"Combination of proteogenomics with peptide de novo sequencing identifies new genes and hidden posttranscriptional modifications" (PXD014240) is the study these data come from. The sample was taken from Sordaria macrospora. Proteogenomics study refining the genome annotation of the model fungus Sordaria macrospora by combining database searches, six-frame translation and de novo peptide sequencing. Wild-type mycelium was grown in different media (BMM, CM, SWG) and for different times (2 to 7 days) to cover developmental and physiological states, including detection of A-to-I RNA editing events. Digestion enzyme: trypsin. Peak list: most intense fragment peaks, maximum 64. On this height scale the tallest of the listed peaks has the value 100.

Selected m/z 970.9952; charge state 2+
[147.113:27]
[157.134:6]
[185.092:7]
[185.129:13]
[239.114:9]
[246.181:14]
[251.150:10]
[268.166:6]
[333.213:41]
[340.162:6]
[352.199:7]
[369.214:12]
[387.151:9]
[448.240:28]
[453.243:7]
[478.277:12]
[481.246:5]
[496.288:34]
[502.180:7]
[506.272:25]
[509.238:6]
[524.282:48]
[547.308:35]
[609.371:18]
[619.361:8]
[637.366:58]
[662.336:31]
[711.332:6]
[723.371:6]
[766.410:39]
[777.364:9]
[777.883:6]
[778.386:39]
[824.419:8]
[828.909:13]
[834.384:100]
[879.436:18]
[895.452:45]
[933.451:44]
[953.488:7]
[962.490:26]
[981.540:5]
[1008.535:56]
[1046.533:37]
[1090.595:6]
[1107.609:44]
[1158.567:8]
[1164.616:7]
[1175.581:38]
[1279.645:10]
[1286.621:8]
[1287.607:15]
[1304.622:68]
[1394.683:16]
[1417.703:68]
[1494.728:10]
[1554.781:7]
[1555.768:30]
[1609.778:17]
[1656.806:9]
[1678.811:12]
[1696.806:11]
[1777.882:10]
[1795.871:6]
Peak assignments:
834.384,y8+
1417.703,y13+
1304.622,y12+
637.366,b6+
1008.535,b9+
524.282,b5+
895.452,b8+
933.451,y9+
1107.609,b10+
333.213,y3+
766.410,b7+
1175.581,y11+
1046.533,y10+
547.308,y5+
496.288,a5+
662.336,y6+
448.240,y4+
147.113,y1+
506.272,b5-H2O+
609.371,a6+
1394.683,b13+
246.181,y2+
185.129,b2+
369.214,b4-H2O+
1279.645,b12+
251.150,int HL
387.151,int VGDD
239.114,int TH
777.364,y7+
619.361,b6-H2O+
1286.621,y12-H2O+
453.243,int LTTH
352.199,int THL
1164.616,b11+
157.134,a2+
268.166,b3-H2O+
777.883,y14++
340.162,int TTH
509.238,int HLEE
Peptide matches:
- ALTTHLEELVGDDVDSVK	0.99
PTMs: none
Formula: C83H137N21O32
Monoisotopic mass: 1939.9739 Da
Precursor mass error: +1.0 ppm
Bonds covered: 15 of 17
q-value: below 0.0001
Species: Sordaria macrospora
Precursor neutral mass: 1939.976 Da
Residues the ladder does not order: A1-L2